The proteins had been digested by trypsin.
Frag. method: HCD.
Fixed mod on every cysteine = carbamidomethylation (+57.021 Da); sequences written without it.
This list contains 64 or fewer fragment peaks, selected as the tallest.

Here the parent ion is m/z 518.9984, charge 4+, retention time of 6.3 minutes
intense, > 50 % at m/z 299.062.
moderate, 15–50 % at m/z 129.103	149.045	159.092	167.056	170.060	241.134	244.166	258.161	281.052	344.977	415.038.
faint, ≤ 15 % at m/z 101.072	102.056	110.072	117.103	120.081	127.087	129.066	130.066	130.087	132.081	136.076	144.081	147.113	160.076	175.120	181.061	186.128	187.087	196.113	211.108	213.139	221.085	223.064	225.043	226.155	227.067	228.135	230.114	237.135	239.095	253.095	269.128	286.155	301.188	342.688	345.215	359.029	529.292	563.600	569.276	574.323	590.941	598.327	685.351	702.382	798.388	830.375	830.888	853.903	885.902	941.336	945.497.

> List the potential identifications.
WVQDSM(ox)DHLDKQTQTPK
Posterior probability: 0.99
Other candidates: none in contention

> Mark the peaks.
101.072 (Imm-Q), 110.072 (Imm-H), 129.103 (y1-H2O), 130.087 (y1-NH3), 147.113 (y1), 159.092 (Imm-W), 226.155 (y2-H2O), 228.135 (y4-H2O^2+), 237.135 (y4^2+), 244.166 (y2), 258.161 (a2), 286.155 (b2), 342.688 (y6-H2O^2+), 345.215 (y3), 574.323 (y5), 598.327 (y10^2+), 685.351 (y6-NH3), 702.382 (y6), 798.388 (y14-CH4SO^2+), 830.375 (y14^2+), 885.902 (y15-NH3^2+), 945.497 (y8)

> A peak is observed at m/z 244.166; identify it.
The ion observed at m/z 244.166 is y2. It represents the last 2 residues (PK), charge 1+.

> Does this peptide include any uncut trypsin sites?
No cut occurred after K11, so the count is 1.

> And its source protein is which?
C-C motif chemokine 2 (CCL2, P13500), residues 82 to 98.